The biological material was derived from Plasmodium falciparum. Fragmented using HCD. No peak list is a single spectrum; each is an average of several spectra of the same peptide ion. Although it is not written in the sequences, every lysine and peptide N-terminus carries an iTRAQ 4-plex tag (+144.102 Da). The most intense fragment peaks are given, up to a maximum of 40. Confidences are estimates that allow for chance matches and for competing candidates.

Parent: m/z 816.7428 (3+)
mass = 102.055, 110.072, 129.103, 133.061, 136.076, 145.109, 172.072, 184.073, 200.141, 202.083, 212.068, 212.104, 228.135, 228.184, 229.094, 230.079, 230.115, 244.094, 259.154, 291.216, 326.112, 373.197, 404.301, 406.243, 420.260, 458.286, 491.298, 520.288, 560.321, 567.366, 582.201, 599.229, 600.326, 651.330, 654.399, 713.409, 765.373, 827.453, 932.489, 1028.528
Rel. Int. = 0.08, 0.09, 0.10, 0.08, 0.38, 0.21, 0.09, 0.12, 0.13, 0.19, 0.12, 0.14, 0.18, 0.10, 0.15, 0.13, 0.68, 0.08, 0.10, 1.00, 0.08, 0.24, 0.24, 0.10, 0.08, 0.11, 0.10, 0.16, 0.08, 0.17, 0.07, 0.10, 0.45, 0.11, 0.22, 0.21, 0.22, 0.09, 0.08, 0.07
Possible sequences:
  NNININSNLNSNNINMNDK: 0.99
Modifications: only the fixed ones | Molecular formula: C93[13C]6H166N32[15N]2O36S | Monoisotopic mass: 2447.2067 Da | Cleavages seen: 11 of 18
Assignments: 291.22 is y1 | 406.24 is y2 | 520.29 is y3 | 651.33 is y4 | 765.37 is y5 | 259.15 is b1 | 373.20 is b2 | 600.33 is b4 | 713.41 is b5 | 827.45 is b6 | 1028.53 is b8 | 458.29 is a3 | 184.07 is NS-H2O internal | 200.14 is NI-CO internal | 202.08 is NS internal | 228.14 is NI internal | 229.09 is NN internal | 230.08 is ND internal | 145.11 is intact tag